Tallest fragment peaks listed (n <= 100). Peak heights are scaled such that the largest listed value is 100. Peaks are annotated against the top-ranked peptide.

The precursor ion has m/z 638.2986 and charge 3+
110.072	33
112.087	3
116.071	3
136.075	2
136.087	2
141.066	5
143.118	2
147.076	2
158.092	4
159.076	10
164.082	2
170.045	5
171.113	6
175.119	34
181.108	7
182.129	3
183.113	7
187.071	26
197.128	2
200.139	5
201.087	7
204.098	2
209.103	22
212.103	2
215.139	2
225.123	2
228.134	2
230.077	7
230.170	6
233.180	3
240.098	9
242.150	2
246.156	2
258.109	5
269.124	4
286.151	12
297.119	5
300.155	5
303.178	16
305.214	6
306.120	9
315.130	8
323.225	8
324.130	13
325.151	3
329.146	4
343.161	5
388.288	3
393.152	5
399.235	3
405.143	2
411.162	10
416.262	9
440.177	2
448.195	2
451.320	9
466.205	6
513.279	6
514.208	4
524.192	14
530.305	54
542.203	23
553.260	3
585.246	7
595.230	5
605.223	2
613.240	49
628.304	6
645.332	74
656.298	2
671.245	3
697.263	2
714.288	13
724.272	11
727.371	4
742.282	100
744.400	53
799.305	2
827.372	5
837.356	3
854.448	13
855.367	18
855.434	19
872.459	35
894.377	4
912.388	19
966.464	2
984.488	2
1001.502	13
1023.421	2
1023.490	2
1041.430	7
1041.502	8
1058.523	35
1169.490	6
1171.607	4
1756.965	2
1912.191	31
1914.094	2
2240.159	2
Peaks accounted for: 175.119: y_1+; 303.178: y_2+; 416.262: y_3+; 530.305: y_4+; 645.332: y_5+; 744.400: y_6+; 872.459: y_7+; 1001.502: y_8+; 1058.523: y_9+; 1171.607: y_10+; 209.103: b_2+; 324.130: b_3+; 411.162: b_4+; 542.203: b_5+; 613.240: b_6+; 742.282: b_7+; 855.367: b_8+; 912.388: b_9+; 1041.430: b_10+; 1169.490: b_11+; 585.246: b_11++; 158.092: y_1-NH3+; 286.151: y_2-NH3+; 399.235: y_3-NH3+; 513.279: y_4-NH3+; 628.304: y_5-NH3+; 727.371: y_6-NH3+; 854.448: y_7-H2O+; 855.434: y_7-NH3+; 1041.502: y_9-NH3+; 306.120: b_3-H2O+; 393.152: b_4-H2O+; 524.192: b_5-H2O+; 595.230: b_6-H2O+; 724.272: b_7-H2O+; 837.356: b_8-H2O+; 894.377: b_9-H2O+; 1023.421: b_10-H2O+; 181.108: a_2+; 514.208: a_5+; 714.288: a_7+; 827.372: a_8+; 143.118: internal-LG-CO; 159.076: internal-AD-CO; 171.113: internal-LG; 187.071: internal-AD; 200.139: internal-QV-CO; 201.087: internal-AE; 228.134: internal-QV; 230.077: internal-DN; 240.098: internal-EQ-H2O; 242.150: internal-LQ; 258.109: internal-EQ; 297.119: internal-GEQ-H2O; 300.155: internal-ELG; 315.130: internal-GEQ; 329.146: internal-VDN; 343.161: internal-QVD; 405.143: internal-ADSM; 110.072: Imm-H; 112.087: Imm-R-NH3
What it could be: {"HADSMAELGEQVDNLQR": "near certain"}
PTMs: none
Intensity explained: 86%
Cleavages seen: 15 of 16
Protein match: Myosin heavy chain, cardiac muscle isoform isoform X3 (LOC103050634, A0A9F2QWV4)
Location: 1286-1302
Taxon: Python bivittatus

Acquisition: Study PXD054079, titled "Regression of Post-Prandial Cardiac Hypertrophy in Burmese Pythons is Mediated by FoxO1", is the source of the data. The biological source of the sample is Python bivittatus. Recorded for this sample: material: heart ventricle tissue; mixed: pooled feeding timepoints (TMT multiplex). Proteolysis was carried out with trypsin. The peptides were measured on Q Exactive HF-X. Charge deconvolution was applied to those fragments whose charge was readable.